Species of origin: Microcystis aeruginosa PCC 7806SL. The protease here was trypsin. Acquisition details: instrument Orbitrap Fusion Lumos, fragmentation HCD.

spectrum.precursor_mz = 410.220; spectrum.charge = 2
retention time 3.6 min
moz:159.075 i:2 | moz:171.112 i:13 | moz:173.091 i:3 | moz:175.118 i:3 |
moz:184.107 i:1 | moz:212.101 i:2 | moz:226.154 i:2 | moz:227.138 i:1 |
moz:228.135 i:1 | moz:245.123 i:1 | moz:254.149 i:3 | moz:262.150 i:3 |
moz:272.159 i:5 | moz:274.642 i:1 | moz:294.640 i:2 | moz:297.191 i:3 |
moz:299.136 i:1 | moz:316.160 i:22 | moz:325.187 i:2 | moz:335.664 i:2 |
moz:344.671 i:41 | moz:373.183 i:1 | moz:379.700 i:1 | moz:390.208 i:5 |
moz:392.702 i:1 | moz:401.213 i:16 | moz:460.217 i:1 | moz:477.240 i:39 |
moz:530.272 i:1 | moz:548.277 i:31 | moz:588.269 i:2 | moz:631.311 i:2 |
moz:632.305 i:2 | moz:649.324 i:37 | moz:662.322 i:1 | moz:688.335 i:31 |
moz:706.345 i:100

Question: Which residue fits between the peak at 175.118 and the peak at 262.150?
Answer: The peaks are 87.032 apart, matching serine (S) with residue mass 87.032.

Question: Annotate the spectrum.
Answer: 175.12 is y1 +R, 262.15 is y2 +S, 390.21 is y3 +Q, 477.24 is y4 +S, 548.28 is y5 +A, 274.64 is y5^2, 649.32 is y6 +T, 706.35 is y7 +G, 171.11 is b2 +IG, 272.16 is b3 +T, 245.12 is y2-NH3, 373.18 is y3-NH3, 460.22 is y4-NH3, 530.27 is y5-H2O, 631.31 is y6-H2O, 316.16 is y6-H2O^2, 688.34 is y7-H2O, 344.67 is y7-H2O^2, 254.15 is b3-H2O, 325.19 is b4-H2O, 401.21 is prec-H2O^2, 159.08 is int GT, 173.09 is int TA

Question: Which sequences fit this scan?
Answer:
* IGTASQSR (99%)

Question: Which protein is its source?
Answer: Uncharacterized protein (BH695_0841, A0AB33BGP6), residues 36 to 43; the same sequence is also encoded elsewhere (other genes: 1).